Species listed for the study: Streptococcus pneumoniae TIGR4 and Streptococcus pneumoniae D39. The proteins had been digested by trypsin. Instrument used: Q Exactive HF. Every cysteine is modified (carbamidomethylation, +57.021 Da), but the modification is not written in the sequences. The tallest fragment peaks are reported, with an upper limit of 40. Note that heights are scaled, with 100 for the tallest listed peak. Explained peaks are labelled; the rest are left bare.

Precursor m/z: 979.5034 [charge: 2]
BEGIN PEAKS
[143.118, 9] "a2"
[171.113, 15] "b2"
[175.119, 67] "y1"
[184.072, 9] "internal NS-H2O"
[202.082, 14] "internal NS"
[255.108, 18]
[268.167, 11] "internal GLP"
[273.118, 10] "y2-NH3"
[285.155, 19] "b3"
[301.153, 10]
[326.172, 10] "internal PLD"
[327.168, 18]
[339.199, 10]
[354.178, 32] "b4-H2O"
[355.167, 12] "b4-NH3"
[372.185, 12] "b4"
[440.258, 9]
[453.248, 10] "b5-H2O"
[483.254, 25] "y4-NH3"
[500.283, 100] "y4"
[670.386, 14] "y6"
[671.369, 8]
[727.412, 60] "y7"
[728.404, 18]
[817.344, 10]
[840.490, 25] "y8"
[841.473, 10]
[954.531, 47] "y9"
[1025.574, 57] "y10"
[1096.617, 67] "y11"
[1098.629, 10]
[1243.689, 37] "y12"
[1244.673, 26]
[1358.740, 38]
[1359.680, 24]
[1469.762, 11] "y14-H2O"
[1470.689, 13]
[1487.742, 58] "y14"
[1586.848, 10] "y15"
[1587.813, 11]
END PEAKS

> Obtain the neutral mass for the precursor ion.
From (m/z − 1.00728) × 2 we get 1956.992 Da.

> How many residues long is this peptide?
It contains 19 residues.

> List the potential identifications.
VANSVEDFAANLGGLPLDR
Chance of being right: 0.99

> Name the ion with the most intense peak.
At m/z 500.283 the ion is y4, which denotes the last 4 residues (PLDR), charge 1+.